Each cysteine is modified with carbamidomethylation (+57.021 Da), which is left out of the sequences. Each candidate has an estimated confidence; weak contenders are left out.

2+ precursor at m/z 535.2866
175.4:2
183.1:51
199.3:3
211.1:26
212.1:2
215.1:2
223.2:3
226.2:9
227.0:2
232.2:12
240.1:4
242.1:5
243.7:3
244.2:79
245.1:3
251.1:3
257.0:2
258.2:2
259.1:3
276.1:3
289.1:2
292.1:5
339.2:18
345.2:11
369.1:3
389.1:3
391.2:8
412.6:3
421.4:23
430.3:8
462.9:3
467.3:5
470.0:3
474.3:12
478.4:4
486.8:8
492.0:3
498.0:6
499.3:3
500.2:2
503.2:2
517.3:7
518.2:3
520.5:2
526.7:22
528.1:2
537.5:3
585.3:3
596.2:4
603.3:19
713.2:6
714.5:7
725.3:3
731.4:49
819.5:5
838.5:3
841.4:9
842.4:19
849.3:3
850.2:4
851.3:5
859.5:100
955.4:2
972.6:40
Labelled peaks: 232.2 y(2)+, 345.2 y(3)+, 474.3 y(4)+, 603.3 y(5)+, 731.4 y(6)+, 859.5 y(7)+, 972.6 y(8)+, 486.8 y(8)++, 211.1 b(2)+, 339.2 b(3)+, 467.3 b(4)+, 725.3 b(6)+, 838.5 b(7)+, 585.3 y(5)-H2O+, 714.5 y(6)-NH3+, 841.4 y(7)-H2O+, 842.4 y(7)-NH3+, 421.4 y(7)-H2O++, 183.1 a(2)+
Leading candidate: PLQQEELGR 99%
Formula: C45H76N14O16; Monoisotopic mass: 1068.5564 Da; Share of listed intensity explained: 62%; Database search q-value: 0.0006; Protein match: Ribosomal RNA processing protein 1 homolog A (Rrp1, P56183); Protein's organism: Mus musculus

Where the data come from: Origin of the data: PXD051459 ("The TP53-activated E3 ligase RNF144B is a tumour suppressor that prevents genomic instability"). Sampled organism(s): Mus musculus. Conditions of this sample: material: oncogene-expressing (E1A, HRas G12V) mouse embryonic fibroblasts; genotype: Rnf144b knockdown (shRNA); medium: DMEM with 10% FBS. Proteolysis: trypsin. Setup: Orbitrap Eclipse, HCD. MS2 resolution: low (0.5 m/z tolerance).